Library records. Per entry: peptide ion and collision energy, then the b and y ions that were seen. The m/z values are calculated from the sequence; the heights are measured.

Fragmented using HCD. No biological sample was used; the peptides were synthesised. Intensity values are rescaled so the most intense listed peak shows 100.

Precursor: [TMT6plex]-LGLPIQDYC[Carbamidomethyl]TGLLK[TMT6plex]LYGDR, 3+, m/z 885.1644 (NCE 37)
175.119 42 y1
290.146 3 y2
343.254 25 b1
347.167 10 y3
400.276 52 b2
490.790 3 y6^2
510.231 11 y4
513.360 100 b3
547.332 5 y7^2
603.874 2 y8^2
610.413 4 b4
623.315 11 y5
632.385 6 y9^2
682.909 6 y10^2
723.497 22 b5
762.924 8 y11^2
844.456 40 y12^2
851.555 7 b6
901.969 6 y13^2
965.998 7 y14^2
966.582 28 b7
980.573 5 y6
1016.089 5 b14^2
1022.540 4 y15^2
1071.067 32 y16^2
1093.657 5 y7
1129.646 6 b8
1156.120 6 y18^2
1240.187 6 b18^2
1263.762 7 y9
1364.810 4 y10

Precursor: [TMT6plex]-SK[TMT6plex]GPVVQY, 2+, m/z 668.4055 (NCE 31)
182.081 2 y1
310.140 6 y2
317.202 2 b1
409.208 2 y3
414.771 3 b4^2
464.305 68 b5^2
513.839 82 b6^2
577.869 100 b7^2
605.329 1 y5
662.351 1 y6
674.460 5 b2
731.482 4 b3
828.534 1 b4
927.603 13 b5
1019.609 3 y7
1026.671 16 b6

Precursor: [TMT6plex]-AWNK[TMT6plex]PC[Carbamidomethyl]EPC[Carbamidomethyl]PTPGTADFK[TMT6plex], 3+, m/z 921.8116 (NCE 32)
301.207 15 b1
376.276 18 y1
479.797 31 b4^2
482.769 38 y7^2
487.287 9 b2
523.344 63 y2
528.324 1 b5^2
533.293 2 y8^2
581.819 8 y9^2
601.330 8 b3
608.339 12 b6^2
638.371 14 y3
661.834 3 y10^2
672.860 84 b7^2
709.408 14 y4
710.361 12 y11^2
721.387 19 b8^2
801.402 78 b9^2
810.456 8 y5
849.928 5 b10^2
867.477 15 y6
900.452 67 b11^2
903.424 7 y14^2
958.587 22 b4
964.530 100 y7
977.489 4 b13^2
1028.013 4 b14^2
1063.532 3 b15^2
1065.578 9 y8
1082.053 5 y15^2
1121.045 18 b16^2
1139.074 5 y16^2
1162.631 42 y9
1194.579 2 b17^2
1215.671 3 b6
1232.114 7 y17^2
1322.661 4 y10
1344.714 20 b7
1419.714 23 y11
1548.757 1 y12
1601.797 8 b9
1799.897 3 b11
1805.840 4 y14

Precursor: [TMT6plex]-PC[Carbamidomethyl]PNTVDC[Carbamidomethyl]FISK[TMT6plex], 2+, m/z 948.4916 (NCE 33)
327.223 5 b1
376.276 65 y1
463.308 100 y2
487.254 100 b2
576.392 24 y3
698.349 21 b4
705.368 6 y10^2
723.460 18 y4
799.397 23 b5
883.491 92 y5
898.465 27 b6
998.518 32 y6
1013.492 75 b7
1097.586 14 y7
1173.523 10 b8
1198.634 12 y8
1312.677 6 y9
1320.591 15 b9
1409.730 41 y10
1433.675 17 b10
1520.708 9 b11

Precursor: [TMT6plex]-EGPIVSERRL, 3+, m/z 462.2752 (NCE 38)
132.102 5 y1
222.656 17 y3^2
287.177 2 y4^2
288.203 5 y2
359.213 10 b1
416.234 100 b2
444.304 4 y3
485.296 3 y8^2
513.287 9 b3
513.806 23 y9^2
549.311 6 b8^2
626.371 43 b4
660.379 3 y5
725.440 5 b5
759.447 4 y6
941.514 3 b7